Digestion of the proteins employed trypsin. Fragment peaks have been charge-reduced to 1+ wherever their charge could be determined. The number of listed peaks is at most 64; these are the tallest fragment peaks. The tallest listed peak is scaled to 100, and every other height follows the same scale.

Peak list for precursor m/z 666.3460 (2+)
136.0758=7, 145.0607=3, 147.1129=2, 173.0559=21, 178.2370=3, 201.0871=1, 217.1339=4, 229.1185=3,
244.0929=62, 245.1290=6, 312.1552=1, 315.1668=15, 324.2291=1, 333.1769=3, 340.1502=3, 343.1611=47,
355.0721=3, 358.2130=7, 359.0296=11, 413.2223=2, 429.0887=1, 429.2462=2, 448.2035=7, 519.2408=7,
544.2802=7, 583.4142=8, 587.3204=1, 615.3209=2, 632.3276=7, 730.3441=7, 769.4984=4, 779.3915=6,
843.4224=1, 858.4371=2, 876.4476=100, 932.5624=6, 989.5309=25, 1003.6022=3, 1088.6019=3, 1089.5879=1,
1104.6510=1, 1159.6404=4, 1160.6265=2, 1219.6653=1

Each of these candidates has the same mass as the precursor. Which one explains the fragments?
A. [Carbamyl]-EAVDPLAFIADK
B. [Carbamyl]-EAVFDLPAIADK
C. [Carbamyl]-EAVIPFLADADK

[Carbamyl]-EAVIPFLADADK, candidate C. How many b and y ions does each candidate match? 8 for A, 8 for B and 13 for C.

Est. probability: 90%
Fragment matches:
147.1129  y1
333.1769  y3
448.2035  y4
519.2408  y5
632.3276  y6
779.3915  y7
876.4476  y8
989.5309  y9
1088.6019  y10
1159.6404  y11
173.0559  b1
244.0929  b2
343.1611  b3
858.4371  y8-H2O
145.0607  a1
315.1668  a3
217.1339  int. PF-CO
245.1290  int. PF
358.2130  int. IPF
544.2802  int. PFLAD